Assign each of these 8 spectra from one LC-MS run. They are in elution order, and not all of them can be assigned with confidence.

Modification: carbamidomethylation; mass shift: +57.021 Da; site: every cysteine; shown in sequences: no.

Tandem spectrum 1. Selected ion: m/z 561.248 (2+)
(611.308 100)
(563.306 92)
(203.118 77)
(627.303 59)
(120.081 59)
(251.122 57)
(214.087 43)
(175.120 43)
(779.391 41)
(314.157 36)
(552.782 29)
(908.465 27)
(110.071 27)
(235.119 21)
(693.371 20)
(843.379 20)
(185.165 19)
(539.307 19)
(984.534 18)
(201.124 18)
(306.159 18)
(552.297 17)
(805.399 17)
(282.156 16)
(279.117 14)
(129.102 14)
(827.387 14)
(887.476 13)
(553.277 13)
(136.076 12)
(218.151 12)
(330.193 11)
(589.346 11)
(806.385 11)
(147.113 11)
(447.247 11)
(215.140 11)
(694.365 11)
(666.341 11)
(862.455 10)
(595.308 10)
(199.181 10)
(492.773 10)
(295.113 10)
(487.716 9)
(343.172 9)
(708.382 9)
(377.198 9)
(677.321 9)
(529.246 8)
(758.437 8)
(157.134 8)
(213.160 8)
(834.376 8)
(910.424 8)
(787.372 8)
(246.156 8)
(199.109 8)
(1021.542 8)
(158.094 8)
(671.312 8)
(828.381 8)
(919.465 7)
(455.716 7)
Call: FM[Oxidation]TDPHAMR
Certainty: fairly high
Competing matches: FMTDPHAM[Oxidation]R (very low)
Positional isomers that this scan does not fully resolve.
PTMs: oxidation on M2
Molecular formula: C47H72N14O14S2
Explained intensity: 25%
Backbone bonds with an ion: 6 of 8
Assignments for the first candidate: y5 at 611.308, immonium F at 120.081, y1 at 175.120, immonium H at 110.071, y2 at 306.159, y7 at 827.387, b2 at 295.113, y8^2+ at 487.716, y3 at 377.198, parent-CH4SO^2+ at 529.246, y8-CH4SO at 910.424, y1-NH3 at 158.094, y8-CH4SO^2+ at 455.716

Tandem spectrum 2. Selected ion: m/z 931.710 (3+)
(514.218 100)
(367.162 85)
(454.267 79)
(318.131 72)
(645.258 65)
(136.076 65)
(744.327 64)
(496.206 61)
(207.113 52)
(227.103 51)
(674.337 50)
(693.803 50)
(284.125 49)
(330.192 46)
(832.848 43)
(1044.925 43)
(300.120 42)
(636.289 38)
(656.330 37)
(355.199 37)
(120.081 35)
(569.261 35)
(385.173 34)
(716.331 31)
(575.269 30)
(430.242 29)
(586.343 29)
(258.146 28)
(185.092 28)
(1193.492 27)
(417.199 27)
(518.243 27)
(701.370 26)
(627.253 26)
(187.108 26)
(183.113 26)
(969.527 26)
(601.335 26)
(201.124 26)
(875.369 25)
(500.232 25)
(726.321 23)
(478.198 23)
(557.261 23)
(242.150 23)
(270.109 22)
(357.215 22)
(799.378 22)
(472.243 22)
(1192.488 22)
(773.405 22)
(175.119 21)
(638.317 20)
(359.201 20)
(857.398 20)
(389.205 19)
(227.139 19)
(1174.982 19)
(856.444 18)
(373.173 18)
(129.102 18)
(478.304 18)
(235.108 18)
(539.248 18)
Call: AYFGMAPM[Oxidation]EDYDDEYYDDRAPSR
Certainty: low
Competing matches: AYFGM[Oxidation]APMEDYDDEYYDDRAPSR (very low)
Positional isomers that this scan does not fully resolve.
From protein: Cell division protein SepF (sepF, P9WGJ5)
Position in protein: 9-31
Assignments for the first candidate: immonium Y at 136.076, a2 at 207.113, y11^2+ at 693.803, y13^2+ at 832.848, y10^2+ at 636.289, immonium F at 120.081, y4 at 430.242, y5 at 586.343, y6 at 701.370, y7-NH3 at 799.378, y1 at 175.119, y3 at 359.201, b2 at 235.108

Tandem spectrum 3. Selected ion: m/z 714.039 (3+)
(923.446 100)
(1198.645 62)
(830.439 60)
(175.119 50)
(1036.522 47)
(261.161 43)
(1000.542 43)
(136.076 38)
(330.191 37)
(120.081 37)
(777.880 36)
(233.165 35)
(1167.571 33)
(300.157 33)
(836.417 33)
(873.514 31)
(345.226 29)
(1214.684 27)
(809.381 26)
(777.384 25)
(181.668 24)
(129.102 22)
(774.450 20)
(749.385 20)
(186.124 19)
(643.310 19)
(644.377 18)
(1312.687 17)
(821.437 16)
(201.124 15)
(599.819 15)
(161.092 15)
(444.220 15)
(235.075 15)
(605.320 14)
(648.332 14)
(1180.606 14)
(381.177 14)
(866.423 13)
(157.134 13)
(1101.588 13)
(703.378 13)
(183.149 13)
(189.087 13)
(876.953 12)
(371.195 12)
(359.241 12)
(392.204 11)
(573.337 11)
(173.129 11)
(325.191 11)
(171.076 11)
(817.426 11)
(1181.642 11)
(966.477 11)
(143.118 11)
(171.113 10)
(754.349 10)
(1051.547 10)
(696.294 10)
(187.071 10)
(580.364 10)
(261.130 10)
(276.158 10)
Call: ADLAQGSGKNPTGIDAALDAVR
Certainty: high
Competing matches: none
PTMs: none
Molecular formula: C89H150N28O33
Explained intensity: 30%
Backbone bonds with an ion: 14 of 21
From protein: Alanine--tRNA ligase (alaS, P9WFW7)
Position in protein: 873-894
Assignments: y12 at 1198.645, y8 at 830.439, y1 at 175.119, y10 at 1000.542, b3 at 300.157, y3 at 345.226, b7 at 643.310, y6 at 644.377, y13 at 1312.687, y17^2+ at 821.437, y12^2+ at 599.819, y13-NH3^2+ at 648.332, y11 at 1101.588, y18-NH3^2+ at 876.953, b4 at 371.195, y5 at 573.337, b2 at 187.071
Looks chimeric with: LFMLSSTSSDALR/2 at m/z 714.37, with b2 at 261.161, y3 at 359.241, b3 at 392.204, y7 at 749.385, y8 at 836.417, y9 at 923.446, y11 at 1167.571

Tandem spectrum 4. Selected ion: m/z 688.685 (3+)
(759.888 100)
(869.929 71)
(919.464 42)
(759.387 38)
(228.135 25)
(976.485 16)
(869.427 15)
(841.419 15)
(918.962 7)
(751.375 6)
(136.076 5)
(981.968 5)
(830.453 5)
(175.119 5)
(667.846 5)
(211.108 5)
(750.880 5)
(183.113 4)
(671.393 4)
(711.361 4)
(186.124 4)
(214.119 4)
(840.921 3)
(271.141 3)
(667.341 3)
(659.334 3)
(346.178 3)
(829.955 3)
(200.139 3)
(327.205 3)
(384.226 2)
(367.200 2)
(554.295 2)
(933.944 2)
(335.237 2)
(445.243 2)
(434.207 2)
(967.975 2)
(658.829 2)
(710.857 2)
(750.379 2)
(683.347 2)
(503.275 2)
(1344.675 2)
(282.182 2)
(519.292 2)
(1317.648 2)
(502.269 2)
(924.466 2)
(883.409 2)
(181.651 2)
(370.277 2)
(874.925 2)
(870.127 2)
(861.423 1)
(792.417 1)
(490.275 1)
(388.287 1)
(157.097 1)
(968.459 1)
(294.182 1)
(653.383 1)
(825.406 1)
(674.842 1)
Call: INVGYPSPEEEREIIYR
Certainty: high
Competing matches: none
PTMs: none
Molecular formula: C92H142N24O30
Explained intensity: 31%
Backbone bonds with an ion: 8 of 16
From protein: Chaperone MoxR1 (moxR1, Q79FN7)
Position in protein: 205-221
Assignments: y12^2+ at 759.387, b2 at 228.135, y14^2+ at 869.427, y15^2+ at 918.962, y12-NH3^2+ 13C at 751.375, immonium Y at 136.076, y1 at 175.119, y10^2+ 13C at 667.846, b2-NH3 at 211.108, y12-NH3^2+ at 750.880, y13^2+ at 840.921, NVG internal at 271.141, y10^2+ at 667.341, a2 at 200.139, b3 at 327.205, b4 at 384.226, b4-NH3 at 367.200, y8^2+ at 554.295, NVGY internal at 434.207, y10-NH3^2+ at 658.829, y11^2+ at 710.857, y12-H2O^2+ at 750.379

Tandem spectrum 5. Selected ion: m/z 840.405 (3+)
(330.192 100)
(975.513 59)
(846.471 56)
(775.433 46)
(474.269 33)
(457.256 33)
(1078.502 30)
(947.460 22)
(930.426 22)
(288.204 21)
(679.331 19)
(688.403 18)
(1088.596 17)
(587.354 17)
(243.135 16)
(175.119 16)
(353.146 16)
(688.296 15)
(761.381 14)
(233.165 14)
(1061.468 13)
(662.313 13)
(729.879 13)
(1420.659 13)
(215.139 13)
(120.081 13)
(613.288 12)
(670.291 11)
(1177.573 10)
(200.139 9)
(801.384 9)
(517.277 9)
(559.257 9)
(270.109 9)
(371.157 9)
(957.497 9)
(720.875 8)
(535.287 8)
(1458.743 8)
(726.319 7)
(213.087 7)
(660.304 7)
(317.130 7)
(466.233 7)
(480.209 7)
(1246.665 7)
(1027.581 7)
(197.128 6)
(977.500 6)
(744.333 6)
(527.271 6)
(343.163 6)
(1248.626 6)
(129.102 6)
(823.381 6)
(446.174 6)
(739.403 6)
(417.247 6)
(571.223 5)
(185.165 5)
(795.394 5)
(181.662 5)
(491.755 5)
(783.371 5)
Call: ELECGVLEMPDGTLEASTLGEIR
Certainty: high
Competing matches: none
PTMs: only the fixed ones
Molecular formula: C105H175N27O40S2
Explained intensity: 54%
Backbone bonds with an ion: 16 of 22
From protein: D-alanine--D-alanine ligase (ddl, P9WP31)
Position in protein: 237-259
Assignments: y9 at 975.513, y8 at 846.471, y7 at 775.433, y4 at 474.269, b8 at 930.426, y2 at 288.204, y6 at 688.403, y10 at 1088.596, y5 at 587.354, b2 at 243.135, y1 at 175.119, b6 at 688.296, b9 at 1061.468, y14^2+ at 729.879, a2 at 215.139, PDGTLE internal at 613.288, b6-H2O at 670.291, b7 at 801.384, PDG internal at 270.109, PDGT internal at 371.157, y9-H2O at 957.497, y14-H2O^2+ at 720.875, y14 at 1458.743, PD internal at 213.087, a6 at 660.304, CGV internal at 317.130, y12 at 1246.665, ECGV internal at 446.174, y3 at 417.247, b5-H2O at 571.223, y15^2+ at 795.394, b7-H2O at 783.371

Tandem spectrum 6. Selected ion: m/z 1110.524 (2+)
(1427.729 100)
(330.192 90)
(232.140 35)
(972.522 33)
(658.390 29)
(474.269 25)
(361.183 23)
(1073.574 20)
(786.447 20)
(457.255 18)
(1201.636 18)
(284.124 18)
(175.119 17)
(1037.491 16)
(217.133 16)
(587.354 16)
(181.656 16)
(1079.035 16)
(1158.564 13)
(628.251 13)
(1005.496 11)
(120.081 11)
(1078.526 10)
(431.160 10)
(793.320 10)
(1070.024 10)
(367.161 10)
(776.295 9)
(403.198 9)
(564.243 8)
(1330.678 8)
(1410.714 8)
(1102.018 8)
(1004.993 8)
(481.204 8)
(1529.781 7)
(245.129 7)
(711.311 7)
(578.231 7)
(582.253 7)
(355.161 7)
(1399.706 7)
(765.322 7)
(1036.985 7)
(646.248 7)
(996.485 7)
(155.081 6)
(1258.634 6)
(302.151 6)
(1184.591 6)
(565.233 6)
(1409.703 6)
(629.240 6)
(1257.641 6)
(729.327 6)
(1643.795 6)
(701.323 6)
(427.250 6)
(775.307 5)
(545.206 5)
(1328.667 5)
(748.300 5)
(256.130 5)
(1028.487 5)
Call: FPGEM[Oxidation]NTPEQTWQALLEGR
Certainty: high
Competing matches: none
PTMs: oxidation on M5
Molecular formula: C97H146N26O32S
Explained intensity: 65%
Backbone bonds with an ion: 16 of 18
From protein: Polyketide synthase Pks13 (pks13, I6X8D2)
Position in protein: 128-146
Assignments: y12 at 1427.729, y2 at 232.140, y8 at 972.522, y6 at 658.390, y4 at 474.269, y3 at 361.183, y9 at 1073.574, y7 at 786.447, y10 at 1201.636, PGE internal at 284.124, y1 at 175.119, y18^2+ 13C at 1037.491, a2 at 217.133, y5 at 587.354, parent-CH4SO^2+ 13C at 1079.035, y18-CH4SO^2+ 13C at 1005.496, immonium F at 120.081, parent-CH4SO^2+ at 1078.526, PGEM[Oxidation] internal at 431.160, b7 at 793.320, b7-NH3 at 776.295, y11 at 1330.678, y12-NH3 at 1410.714, parent-NH3^2+ at 1102.018, y18-CH4SO^2+ at 1004.993, b2 at 245.129, b5 at 578.231, PEQ internal at 355.161, a7 at 765.322, y18^2+ at 1036.985, PGEM[Oxidation]NT internal at 646.248, PG internal at 155.081, b3 at 302.151, b7-H2O at 775.307, PGEM[Oxidation]N internal at 545.206, y18-NH3^2+ at 1028.487

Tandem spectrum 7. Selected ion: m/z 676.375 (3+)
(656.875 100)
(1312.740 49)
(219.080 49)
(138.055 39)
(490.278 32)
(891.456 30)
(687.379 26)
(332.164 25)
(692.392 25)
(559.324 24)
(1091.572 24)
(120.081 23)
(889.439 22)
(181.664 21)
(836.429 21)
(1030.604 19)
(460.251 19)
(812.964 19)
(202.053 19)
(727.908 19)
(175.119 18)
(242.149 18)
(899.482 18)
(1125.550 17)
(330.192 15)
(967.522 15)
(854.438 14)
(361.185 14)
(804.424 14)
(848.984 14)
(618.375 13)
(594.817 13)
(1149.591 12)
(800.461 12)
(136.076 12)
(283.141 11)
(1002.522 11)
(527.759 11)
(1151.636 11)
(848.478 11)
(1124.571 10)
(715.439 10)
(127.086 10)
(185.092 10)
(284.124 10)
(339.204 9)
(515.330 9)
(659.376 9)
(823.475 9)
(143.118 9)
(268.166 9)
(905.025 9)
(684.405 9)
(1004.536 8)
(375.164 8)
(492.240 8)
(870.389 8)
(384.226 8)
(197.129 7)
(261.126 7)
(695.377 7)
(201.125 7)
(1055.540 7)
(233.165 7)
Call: AM[Oxidation]IAGIAAPGQGELLKPFAR
Certainty: high
Competing matches: none
PTMs: oxidation on M2
Molecular formula: C91H151N25O25S
Explained intensity: 44%
Backbone bonds with an ion: 10 of 19
From protein: Aminopeptidase N (pepN, L7N655)
Position in protein: 766-785
Assignments: y12^2+ at 656.875, y12 at 1312.740, b2 at 219.080, y4 at 490.278, b3 at 332.164, y13^2+ at 692.392, immonium F at 120.081, y9 at 1030.604, y16^2+ at 812.964, y14^2+ at 727.908, y1 at 175.119, IAG internal at 242.149, y17^2+ 13C at 848.984, y5 at 618.375, PGQ internal at 283.141, y17^2+ at 848.478, b4-CH4SO at 339.204, b3-CH4SO at 268.166, y18^2+ at 905.025

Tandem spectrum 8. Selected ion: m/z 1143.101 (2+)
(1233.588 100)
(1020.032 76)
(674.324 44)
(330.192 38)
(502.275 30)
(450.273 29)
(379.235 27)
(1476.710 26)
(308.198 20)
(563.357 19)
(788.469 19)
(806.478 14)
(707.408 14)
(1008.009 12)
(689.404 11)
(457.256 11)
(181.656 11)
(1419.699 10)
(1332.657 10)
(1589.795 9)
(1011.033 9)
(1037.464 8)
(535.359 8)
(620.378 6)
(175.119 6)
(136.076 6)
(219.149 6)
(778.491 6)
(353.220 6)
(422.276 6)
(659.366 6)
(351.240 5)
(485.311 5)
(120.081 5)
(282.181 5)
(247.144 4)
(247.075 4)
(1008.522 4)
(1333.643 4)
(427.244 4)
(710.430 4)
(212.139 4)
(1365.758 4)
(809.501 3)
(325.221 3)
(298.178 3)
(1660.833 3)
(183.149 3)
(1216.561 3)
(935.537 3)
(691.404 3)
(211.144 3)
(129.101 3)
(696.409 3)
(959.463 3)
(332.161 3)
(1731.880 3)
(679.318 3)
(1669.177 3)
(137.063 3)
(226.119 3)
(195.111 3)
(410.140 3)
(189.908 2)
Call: FVPPLAALGSVPVTFDGDQQAR
Certainty: high
Competing matches: none
PTMs: none
Molecular formula: C104H161N27O31
Explained intensity: 67%
Backbone bonds with an ion: 12 of 21
From protein: 3-phosphoshikimate 1-carboxyvinyltransferase (aroA, P9WPY5)
Position in protein: 101-122
Assignments: y11 at 1233.588, y20^2+ at 1020.032, y6 at 674.324, y4 at 502.275, PPLAA internal at 450.273, PPLA internal at 379.235, y14 at 1476.710, PPL internal at 308.198, PPLAAL internal at 563.357, y13 at 1419.699, y12 at 1332.657, y15 at 1589.795, y20-H2O^2+ at 1011.033, y9 at 1037.464, y1 at 175.119, a2 at 219.149, PLAA internal at 353.220, immonium F at 120.081, PLA internal at 282.181, b2 at 247.144, b8 at 809.501, PVT internal at 298.178, y16 at 1660.833, PL-CO internal at 183.149, y11-NH3 at 1216.561, b10-H2O at 935.537, PL internal at 211.144, b7 at 696.409, y17 at 1731.880, PP internal at 195.111

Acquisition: Biological source: Mycobacterium tuberculosis H37Rv. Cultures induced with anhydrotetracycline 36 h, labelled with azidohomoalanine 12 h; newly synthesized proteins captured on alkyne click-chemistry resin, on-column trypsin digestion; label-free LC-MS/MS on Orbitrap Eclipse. The protease used was trypsin. Instrument: Orbitrap Eclipse.